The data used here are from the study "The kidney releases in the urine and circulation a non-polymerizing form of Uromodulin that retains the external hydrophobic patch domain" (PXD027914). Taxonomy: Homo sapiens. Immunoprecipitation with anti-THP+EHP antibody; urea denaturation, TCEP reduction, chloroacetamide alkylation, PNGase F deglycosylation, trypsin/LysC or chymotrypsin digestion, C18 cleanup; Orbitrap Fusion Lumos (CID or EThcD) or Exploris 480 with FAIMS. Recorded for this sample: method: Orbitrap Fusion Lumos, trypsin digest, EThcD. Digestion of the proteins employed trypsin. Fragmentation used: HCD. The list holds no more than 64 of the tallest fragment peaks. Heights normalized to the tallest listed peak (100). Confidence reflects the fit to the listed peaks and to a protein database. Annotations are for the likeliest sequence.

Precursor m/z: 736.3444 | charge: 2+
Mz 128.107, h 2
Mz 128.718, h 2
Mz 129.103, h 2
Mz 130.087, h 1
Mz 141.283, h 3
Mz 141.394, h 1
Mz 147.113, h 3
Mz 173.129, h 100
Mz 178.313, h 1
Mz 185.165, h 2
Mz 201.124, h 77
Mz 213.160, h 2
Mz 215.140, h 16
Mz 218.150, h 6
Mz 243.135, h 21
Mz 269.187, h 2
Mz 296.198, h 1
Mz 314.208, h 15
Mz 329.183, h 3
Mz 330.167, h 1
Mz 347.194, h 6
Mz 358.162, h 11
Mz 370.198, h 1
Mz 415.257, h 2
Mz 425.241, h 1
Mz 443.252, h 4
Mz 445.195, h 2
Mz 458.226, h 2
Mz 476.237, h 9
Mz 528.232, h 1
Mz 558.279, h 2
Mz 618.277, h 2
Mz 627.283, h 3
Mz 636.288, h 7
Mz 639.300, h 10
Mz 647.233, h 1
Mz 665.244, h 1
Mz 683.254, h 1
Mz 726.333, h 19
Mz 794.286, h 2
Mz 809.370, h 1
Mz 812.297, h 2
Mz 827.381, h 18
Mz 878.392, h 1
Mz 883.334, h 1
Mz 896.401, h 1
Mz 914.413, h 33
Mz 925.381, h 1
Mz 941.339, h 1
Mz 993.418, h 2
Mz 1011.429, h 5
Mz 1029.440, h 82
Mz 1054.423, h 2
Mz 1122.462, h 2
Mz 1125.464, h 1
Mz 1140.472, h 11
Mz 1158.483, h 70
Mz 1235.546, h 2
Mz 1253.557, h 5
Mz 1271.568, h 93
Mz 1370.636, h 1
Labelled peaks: 147.113 y(1); 218.150 y(2); 347.194 y(3); 476.237 y(4); 639.300 y(5); 726.333 y(6); 827.381 y(7); 914.413 y(8); 1029.440 y(9); 1158.483 y(10); 1271.568 y(11); 636.288 y(11)^2+; 1370.636 y(12); 201.124 b(2); 314.208 b(3); 443.252 b(4); 558.279 b(5); 129.103 y(1)-H2O; 130.087 y(1)-NH3; 329.183 y(3)-H2O; 330.167 y(3)-NH3; 458.226 y(4)-H2O; 809.370 y(7)-H2O; 896.401 y(8)-H2O; 1011.429 y(9)-H2O; 1140.472 y(10)-H2O; 1253.557 y(11)-H2O; 627.283 y(11)-H2O^2+; 296.198 b(3)-H2O; 425.241 b(4)-H2O; 173.129 a(2); 415.257 a(4); 185.165 int VL-CO; 213.160 int VL; 215.140 int LE-CO; 243.135 int LE; 358.162 int LEN(deam); 445.195 int LEN(deam)S
Sequence: TVLEN(deam)STSYEEAK, 99%
PTMs: deamidation on N5
Formula: C62H98N14O27
Calculated mass: 1470.6726 Da
Bond coverage: 12 of 12
From protein: Acid ceramidase (ASAH1, Q13510)
Taxon: Homo sapiens
Neutral mass: 1470.674 Da
Residues the ladder does not order: none